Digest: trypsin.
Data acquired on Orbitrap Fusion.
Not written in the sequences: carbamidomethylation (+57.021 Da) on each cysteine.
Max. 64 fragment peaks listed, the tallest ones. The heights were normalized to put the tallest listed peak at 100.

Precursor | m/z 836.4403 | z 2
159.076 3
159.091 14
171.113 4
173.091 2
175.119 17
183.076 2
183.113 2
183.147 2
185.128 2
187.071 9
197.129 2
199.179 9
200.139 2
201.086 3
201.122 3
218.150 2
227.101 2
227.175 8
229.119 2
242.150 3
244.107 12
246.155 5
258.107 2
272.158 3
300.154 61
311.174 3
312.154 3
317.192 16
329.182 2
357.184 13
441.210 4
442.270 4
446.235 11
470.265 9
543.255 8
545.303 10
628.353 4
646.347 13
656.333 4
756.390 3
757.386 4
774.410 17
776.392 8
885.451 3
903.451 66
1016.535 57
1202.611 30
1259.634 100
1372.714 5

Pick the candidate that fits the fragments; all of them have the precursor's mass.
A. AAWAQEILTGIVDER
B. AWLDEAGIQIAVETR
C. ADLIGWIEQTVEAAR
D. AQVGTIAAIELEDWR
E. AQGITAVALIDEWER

C, which is ADLIGWIEQTVEAAR. Totals of matched b and y ions: 1 for A, 1 for B, 16 for C, 1 for D and 1 for E.

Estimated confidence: very high
Explained peaks:
| m/z | ion |
|---|---|
| 159.076 | a2 |
| 159.091 | imm(W) |
| 171.113 | internal IG |
| 173.091 | internal EA-28 |
| 175.119 | y1 |
| 183.076 | internal EA-18 |
| 183.113 | internal TV-18 |
| 187.071 | b2 |
| 199.179 | internal LI-28 |
| 201.086 | internal EA |
| 201.122 | internal TV |
| 227.175 | internal LI |
| 229.119 | internal DL |
| 244.107 | internal GW |
| 246.155 | y2 |
| 258.107 | internal EQ |
| 272.158 | a3 |
| 300.154 | b3 |
| 317.192 | y3 |
| 329.182 | internal QTV |
| 446.235 | y4 |
| 470.265 | b5 |
| 545.303 | y5 |
| 646.347 | y6 |
| 656.333 | b6 |
| 756.390 | y7-18 |
| 757.386 | y7-17 |
| 774.410 | y7 |
| 903.451 | y8 |
| 1016.535 | y9 |
| 1202.611 | y10 |
| 1259.634 | y11 |
| 1372.714 | y12 |